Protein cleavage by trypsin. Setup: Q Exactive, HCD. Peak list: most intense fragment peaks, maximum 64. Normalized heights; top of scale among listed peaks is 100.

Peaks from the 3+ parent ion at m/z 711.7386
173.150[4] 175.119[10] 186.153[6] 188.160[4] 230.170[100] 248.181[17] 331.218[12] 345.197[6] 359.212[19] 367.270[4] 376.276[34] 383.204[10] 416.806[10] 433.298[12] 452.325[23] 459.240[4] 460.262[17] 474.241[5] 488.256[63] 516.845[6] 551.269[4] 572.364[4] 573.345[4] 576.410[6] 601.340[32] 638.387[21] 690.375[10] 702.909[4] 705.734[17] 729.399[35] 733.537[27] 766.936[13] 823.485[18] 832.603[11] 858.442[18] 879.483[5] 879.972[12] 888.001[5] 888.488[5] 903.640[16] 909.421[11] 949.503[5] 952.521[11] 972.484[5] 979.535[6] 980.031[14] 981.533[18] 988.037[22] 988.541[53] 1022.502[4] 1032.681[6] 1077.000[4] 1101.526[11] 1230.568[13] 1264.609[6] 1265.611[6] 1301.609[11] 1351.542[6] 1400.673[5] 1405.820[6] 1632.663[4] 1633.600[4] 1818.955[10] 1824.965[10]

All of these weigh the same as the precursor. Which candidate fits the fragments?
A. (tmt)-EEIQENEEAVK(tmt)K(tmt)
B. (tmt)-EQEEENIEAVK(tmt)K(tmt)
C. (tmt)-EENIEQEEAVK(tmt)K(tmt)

The peptide is (tmt)-EEIQENEEAVK(tmt)K(tmt) (A).

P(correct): 0.99
Peaks accounted for: 230.170 intact tag, 488.256 b(2), 729.399 b(4), 376.276 y(1), 601.340 b(3), 733.537 y(2), 452.325 y(4)^2, 638.387 y(7)^2, 359.212 b(1), 858.442 b(5), 823.485 y(10)^2, 460.262 a(2), 705.734 p-H2O^3, 903.640 y(4), 1230.568 b(8), 766.936 y(9)^2, 331.218 a(1), 1301.609 b(9), 832.603 y(3), 1101.526 b(7), 416.806 y(3)^2, 516.845 y(5)^2, 1032.681 y(5), 888.001 y(11)^2, 1400.673 b(10), 972.484 b(6), 367.270 y(2)^2, 573.345 a(3), 572.364 y(6)-H2O^2, 702.909 y(8)^2